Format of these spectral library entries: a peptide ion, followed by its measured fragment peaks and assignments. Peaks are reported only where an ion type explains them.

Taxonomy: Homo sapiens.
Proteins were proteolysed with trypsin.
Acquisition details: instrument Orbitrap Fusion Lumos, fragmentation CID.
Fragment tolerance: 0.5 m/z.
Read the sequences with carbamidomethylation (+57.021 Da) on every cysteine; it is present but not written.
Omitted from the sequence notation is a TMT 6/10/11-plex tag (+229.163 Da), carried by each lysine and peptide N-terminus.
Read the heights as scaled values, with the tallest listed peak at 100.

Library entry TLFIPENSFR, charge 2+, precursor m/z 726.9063
331.22, 16% [b1]
444.31, 17% [b2]
523.28, 26% [y4]
591.34, 44% [b3]
704.52, 100% [b4]
705.52, 22% [b4 isotope]
718.36, 37% [precursor-H2O^2+]
749.36, 60% [y6]
862.53, 29% [y7]
1009.47, 47% [y8]
1044.61, 10% [b7]
1122.55, 28% [y9]
ID confidence: 0.99